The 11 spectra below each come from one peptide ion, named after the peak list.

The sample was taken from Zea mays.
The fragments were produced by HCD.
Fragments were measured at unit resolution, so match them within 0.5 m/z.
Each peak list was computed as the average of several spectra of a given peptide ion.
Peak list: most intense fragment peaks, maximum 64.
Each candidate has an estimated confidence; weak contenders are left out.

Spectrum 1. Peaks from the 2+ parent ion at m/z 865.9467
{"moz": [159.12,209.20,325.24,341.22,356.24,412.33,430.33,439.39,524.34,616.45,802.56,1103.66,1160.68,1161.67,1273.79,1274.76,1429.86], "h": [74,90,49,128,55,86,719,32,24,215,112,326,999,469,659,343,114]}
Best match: DSVGVIGGPFWSVPTGR - good
Chemical formula: C79H119N21O23 | Monoisotopic mass: 1729.8788 Da
Assignments: 430.33 y4, 616.45 y6, 802.56 y7, 1103.66 y10, 1160.68 y11, 1273.79 y12, 1429.86 y14, 412.33 y4-H2O, 341.22 b4-H2O, 159.12 imm(W), 1161.67 y11 iso1, 1274.76 y12 iso1

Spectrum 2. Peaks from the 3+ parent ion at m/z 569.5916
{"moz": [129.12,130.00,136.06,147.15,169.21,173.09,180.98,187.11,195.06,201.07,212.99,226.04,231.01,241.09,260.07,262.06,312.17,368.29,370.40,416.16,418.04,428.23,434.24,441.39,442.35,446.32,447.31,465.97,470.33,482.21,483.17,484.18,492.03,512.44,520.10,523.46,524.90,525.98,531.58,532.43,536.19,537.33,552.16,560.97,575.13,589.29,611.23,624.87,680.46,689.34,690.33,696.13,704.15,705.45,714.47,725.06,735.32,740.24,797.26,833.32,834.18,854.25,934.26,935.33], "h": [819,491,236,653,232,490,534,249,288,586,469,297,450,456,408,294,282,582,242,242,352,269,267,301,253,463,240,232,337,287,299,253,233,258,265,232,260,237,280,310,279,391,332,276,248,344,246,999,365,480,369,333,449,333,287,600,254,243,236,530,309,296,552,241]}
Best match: EEAEADKTEEEGEIK - firm
Chemical formula: C69H111N17O33 | Monoisotopic mass: 1705.7530 Da
Assignments: 147.15 y1, 260.07 y2, 195.06 y3 2+, 446.32 y4, 575.13 y5, 704.15 y6, 833.32 y7, 934.26 y8, 531.58 y9 2+, 589.29 y10 2+, 624.87 y11 2+, 689.34 y12 2+, 725.06 y13 2+, 428.23 y4-H2O, 231.01 a2, 834.18 y7 iso1, 935.33 y8 iso1

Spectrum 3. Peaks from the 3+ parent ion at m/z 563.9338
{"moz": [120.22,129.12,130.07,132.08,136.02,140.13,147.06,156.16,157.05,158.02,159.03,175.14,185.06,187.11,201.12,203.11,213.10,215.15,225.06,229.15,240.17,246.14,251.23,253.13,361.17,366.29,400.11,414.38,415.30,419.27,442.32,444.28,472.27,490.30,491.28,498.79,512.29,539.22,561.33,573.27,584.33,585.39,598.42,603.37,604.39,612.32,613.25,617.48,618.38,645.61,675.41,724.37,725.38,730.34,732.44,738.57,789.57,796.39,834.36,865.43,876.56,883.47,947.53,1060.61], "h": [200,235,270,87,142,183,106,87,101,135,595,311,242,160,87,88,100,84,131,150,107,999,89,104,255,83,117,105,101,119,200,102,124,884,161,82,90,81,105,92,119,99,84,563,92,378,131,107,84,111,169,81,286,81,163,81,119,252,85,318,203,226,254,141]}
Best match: ETFN[+0.9840]HLASWLEDAR - firm
Chemical formula: C75H108N20O25 | Monoisotopic mass: 1688.7794 Da
Assignments: 175.14 y1, 246.14 y2, 361.17 y3, 490.30 y4, 603.37 y5, 789.57 y6, 876.56 y7, 947.53 y8, 1060.61 y9, 730.34 y12 2+, 229.15 y2-NH3, 472.27 y4-H2O, 213.10 b2-H2O, 612.32 b5-H2O, 725.38 b6-H2O, 796.39 b7-H2O, 883.47 b8-H2O, 442.32 b8-H2O 2+, 203.11 a2, 120.22 imm(F), 159.03 imm(W), 491.28 y4 iso1, 604.39 y5 iso1

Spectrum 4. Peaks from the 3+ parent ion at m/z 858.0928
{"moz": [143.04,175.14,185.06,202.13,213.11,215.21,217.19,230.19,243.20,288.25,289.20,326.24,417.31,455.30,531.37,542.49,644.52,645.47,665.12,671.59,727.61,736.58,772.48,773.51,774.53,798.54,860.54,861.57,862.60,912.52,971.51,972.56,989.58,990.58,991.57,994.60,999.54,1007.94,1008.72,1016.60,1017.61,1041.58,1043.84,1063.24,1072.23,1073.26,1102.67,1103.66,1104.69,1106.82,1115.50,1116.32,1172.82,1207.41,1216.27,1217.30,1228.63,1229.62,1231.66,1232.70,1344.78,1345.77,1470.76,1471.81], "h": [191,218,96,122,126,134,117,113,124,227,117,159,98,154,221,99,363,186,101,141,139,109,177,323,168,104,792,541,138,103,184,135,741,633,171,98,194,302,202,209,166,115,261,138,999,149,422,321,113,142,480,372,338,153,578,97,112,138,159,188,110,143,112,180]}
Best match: AASNSGAGRPFPDLEIESELNELR - firm
Chemical formula: C109H174N32O40 | Monoisotopic mass: 2571.2565 Da
Assignments: 175.14 y1, 288.25 y2, 417.31 y3, 531.37 y4, 644.52 y5, 773.51 y6, 860.54 y7, 989.58 y8, 1102.67 y9, 1231.66 y10, 1344.78 y11, 1007.94 y17 2+, 1115.50 y20 2+, 143.04 b2, 230.19 b3, 772.48 b9, 1016.60 b11, 1228.63 b13, 671.59 b14 2+, 1470.76 b15, 971.51 y8-H2O, 326.24 b4-H2O, 999.54 b11-NH3, 202.13 a3, 645.47 y5 iso1, 774.53 y6 iso1, 861.57 y7 iso1, 1017.61 b11 iso1, 1103.66 y9 iso1

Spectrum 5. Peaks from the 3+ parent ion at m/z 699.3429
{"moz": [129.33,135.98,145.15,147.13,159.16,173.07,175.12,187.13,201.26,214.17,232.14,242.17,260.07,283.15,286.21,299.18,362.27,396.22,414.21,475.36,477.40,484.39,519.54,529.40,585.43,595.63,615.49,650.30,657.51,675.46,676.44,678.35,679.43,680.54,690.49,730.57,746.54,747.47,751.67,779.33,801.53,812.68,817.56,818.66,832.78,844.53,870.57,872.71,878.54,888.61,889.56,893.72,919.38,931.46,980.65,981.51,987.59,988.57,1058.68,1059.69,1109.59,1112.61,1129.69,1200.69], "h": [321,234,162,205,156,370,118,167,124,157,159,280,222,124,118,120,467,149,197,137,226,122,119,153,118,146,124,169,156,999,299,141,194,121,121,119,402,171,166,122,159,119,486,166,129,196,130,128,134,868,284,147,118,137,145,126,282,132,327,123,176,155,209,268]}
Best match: DGSGDYTTVAAAVAAAPTN[+0.9840]SKK - firm
Chemical formula: C88H142N24O35 | Monoisotopic mass: 2095.0069 Da
Assignments: 147.13 y1, 362.27 y3, 477.40 y4, 675.46 y6, 746.54 y7, 817.56 y8, 888.61 y9, 987.59 y10, 1058.68 y11, 1129.69 y12, 1200.69 y13, 650.30 y14 2+, 751.67 y16 2+, 919.38 y19 2+, 173.07 b2, 260.07 b3, 1109.59 b12, 870.57 y9-H2O, 242.17 b3-H2O, 299.18 b4-H2O, 414.21 b5-H2O, 678.35 b7-H2O, 779.33 b8-H2O, 801.53 b18-H2O 2+, 145.15 a2, 232.14 a3, 676.44 y6 iso1, 747.47 y7 iso1, 818.66 y8 iso1, 889.56 y9 iso1, 988.57 y10 iso1, 1059.69 y11 iso1

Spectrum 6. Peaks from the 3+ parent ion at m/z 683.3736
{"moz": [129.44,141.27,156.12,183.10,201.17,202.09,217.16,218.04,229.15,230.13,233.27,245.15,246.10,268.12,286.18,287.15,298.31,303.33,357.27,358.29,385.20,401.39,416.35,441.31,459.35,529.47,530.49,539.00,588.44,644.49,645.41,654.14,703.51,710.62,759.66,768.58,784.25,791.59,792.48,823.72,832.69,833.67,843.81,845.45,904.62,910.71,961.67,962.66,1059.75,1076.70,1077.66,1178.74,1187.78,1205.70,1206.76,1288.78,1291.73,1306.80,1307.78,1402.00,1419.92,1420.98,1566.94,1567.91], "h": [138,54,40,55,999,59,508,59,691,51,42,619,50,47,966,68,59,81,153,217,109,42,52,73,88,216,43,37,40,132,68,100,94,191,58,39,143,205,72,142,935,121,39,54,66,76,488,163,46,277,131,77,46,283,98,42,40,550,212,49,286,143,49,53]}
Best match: DLGVPFLTEDGLFDLIRK - firm
Chemical formula: C95H150N22O28 | Monoisotopic mass: 2047.0990 Da
Assignments: 303.33 y2, 416.35 y3, 529.47 y4, 644.49 y5, 791.59 y6, 904.62 y7, 961.67 y8, 1076.70 y9, 539.00 y9 2+, 1205.70 y10, 1306.80 y11, 654.14 y11 2+, 1419.92 y12, 710.62 y12 2+, 1566.94 y13, 784.25 y13 2+, 832.69 y14 2+, 588.44 y15 3+, 910.71 y16 2+, 229.15 b2, 286.18 b3, 385.20 b4, 1187.78 y10-H2O, 1288.78 y11-H2O, 823.72 y14-H2O 2+, 268.12 b3-H2O, 201.17 a2, 357.27 a4, 530.49 y4 iso1, 645.41 y5 iso1, 792.48 y6 iso1, 962.66 y8 iso1, 1077.66 y9 iso1, 1206.76 y10 iso1, 1307.78 y11 iso1, 1420.98 y12 iso1, 1567.91 y13 iso1

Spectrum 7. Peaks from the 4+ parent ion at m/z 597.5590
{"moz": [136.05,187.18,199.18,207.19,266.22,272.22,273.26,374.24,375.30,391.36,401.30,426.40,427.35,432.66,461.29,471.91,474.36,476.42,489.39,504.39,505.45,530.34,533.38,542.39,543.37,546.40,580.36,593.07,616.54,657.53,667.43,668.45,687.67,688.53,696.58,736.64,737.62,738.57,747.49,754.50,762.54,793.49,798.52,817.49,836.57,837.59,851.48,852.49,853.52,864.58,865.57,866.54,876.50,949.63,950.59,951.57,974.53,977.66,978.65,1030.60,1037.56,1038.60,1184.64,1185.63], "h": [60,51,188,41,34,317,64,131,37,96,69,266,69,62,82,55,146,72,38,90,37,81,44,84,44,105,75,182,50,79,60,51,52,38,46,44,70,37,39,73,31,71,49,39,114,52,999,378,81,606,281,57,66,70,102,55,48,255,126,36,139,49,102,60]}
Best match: APAPHPPPVIPEFSVPSHEEPR - firm
Chemical formula: C110H163N29O31 | Monoisotopic mass: 2386.2070 Da
Assignments: 272.22 y2, 401.30 y3, 530.34 y4, 667.43 y5, 754.50 y6, 851.48 y7, 426.40 y7 2+, 950.59 y8, 1037.56 y9, 1184.64 y10, 657.53 y11 2+, 762.54 y13 2+, 474.36 b5, 864.58 b9, 977.66 b10, 489.39 b10 2+, 817.49 b16 2+, 747.49 b8-H2O, 374.24 b8-H2O 2+, 836.57 a9, 852.49 y7 iso1, 865.57 b9 iso1, 951.57 y8 iso1, 978.65 b10 iso1, 1038.60 y9 iso1, 1185.63 y10 iso1

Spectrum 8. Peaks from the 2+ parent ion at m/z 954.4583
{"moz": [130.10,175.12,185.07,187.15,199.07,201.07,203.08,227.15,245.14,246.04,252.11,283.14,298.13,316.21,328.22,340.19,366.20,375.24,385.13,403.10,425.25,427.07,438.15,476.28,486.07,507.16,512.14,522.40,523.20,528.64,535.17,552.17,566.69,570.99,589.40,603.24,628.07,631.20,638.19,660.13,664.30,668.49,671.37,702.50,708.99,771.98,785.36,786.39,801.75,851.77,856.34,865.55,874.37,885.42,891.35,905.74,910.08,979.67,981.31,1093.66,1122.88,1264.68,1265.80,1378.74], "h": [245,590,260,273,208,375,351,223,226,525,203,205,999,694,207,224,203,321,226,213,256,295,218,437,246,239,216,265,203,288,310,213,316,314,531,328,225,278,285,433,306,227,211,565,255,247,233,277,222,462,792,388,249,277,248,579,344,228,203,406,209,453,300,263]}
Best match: DSLVDNGNNNYLLTEAR - firm
Chemical formula: C79H126N24O31 | Monoisotopic mass: 1906.9021 Da
Assignments: 246.04 y2, 375.24 y3, 476.28 y4, 589.40 y5, 702.50 y6, 865.55 y7, 979.67 y8, 1093.66 y9, 1264.68 y11, 1378.74 y12, 203.08 b2, 316.21 b3, 185.07 b2-H2O, 298.13 b3-H2O, 175.12 y1 or a2, 1265.80 y11 iso1

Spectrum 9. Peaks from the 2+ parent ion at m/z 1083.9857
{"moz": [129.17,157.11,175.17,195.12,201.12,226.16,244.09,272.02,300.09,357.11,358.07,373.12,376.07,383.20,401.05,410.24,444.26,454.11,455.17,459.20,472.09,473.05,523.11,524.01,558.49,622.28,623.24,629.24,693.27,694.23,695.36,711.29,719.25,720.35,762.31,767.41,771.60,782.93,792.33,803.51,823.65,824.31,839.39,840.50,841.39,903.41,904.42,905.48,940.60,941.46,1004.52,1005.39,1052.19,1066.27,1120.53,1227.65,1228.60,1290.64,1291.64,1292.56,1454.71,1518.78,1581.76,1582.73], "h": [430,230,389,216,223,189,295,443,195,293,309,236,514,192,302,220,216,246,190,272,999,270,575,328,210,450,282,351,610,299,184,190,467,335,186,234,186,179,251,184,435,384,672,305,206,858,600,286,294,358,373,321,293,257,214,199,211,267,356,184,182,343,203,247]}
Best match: DGVEALGSM[+15.9949]GN[+0.9840]DTPLAVM[+15.9949]SNR - good; alternatively DGVEALGSM[+15.9949]GNDTPLAVM[+15.9949]SN[+0.9840]R - speculative
Same sequence; the site is what is uncertain.
Chemical formula: C86H143N25O36S2 | Monoisotopic mass: 2165.9569 Da
Assignments (first sequence): 175.17 y1, 376.07 y3, 523.11 y4, 622.28 y5, 693.27 y6, 903.41 y8, 1004.52 y9, 1291.64 y12, 1582.73 y15, 792.33 y15 2+, 272.02 b3, 401.05 b4, 472.09 b5, 157.11 y1-H2O, 782.93 y15-H2O 2+, 383.20 b4-H2O, 454.11 b5-H2O, 711.29 b8-H2O, 244.09 a3, 373.12 a4, 444.26 a5, 473.05 b5 iso1, 694.23 y6 iso1, 904.42 y8 iso1, 1292.56 y12 iso1

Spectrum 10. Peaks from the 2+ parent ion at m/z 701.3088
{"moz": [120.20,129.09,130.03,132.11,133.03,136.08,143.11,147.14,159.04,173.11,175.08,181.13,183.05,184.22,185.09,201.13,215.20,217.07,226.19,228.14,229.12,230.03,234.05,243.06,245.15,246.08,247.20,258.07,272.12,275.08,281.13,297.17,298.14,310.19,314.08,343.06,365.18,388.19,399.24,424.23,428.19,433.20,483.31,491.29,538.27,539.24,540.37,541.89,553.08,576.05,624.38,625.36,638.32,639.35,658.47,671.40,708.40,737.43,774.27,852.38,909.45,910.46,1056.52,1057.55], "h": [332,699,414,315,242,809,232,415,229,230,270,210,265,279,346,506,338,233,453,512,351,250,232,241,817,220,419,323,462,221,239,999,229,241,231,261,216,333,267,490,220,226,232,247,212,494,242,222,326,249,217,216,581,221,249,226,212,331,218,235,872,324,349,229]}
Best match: ANC[+57.0215]FGDVVDNYK - firm
Chemical formula: C60H88N16O21S | Monoisotopic mass: 1400.6031 Da
Assignments: 147.14 y1, 310.19 y2, 424.23 y3, 539.24 y4, 638.32 y5, 737.43 y6, 852.38 y7, 909.45 y8, 1056.52 y9, 129.09 y1-H2O, 120.20 imm(F), 136.08 imm(Y), 639.35 y5 iso1, 910.46 y8 iso1, 1057.55 y9 iso1

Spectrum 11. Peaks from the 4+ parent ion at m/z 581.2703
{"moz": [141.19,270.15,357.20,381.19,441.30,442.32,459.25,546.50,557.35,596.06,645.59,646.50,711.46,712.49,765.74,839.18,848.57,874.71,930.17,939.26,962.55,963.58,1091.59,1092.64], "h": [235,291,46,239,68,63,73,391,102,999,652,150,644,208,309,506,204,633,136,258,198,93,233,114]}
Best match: ASEGTEAEEEVVENHHTAGGLR - good
Chemical formula: C94H148N30O39 | Monoisotopic mass: 2321.0520 Da
Assignments: 711.46 y7, 848.57 y8, 962.55 y9, 1091.59 y10, 546.50 y10 2+, 596.06 y11 2+, 645.59 y12 2+, 839.18 y15 2+, 874.71 y16 2+, 939.26 y17 2+, 930.17 y17-H2O 2+, 141.19 b2-H2O, 270.15 b3-H2O, 557.35 y6-NH3 or b6-H2O, 712.49 y7 iso1, 963.58 y9 iso1, 1092.64 y10 iso1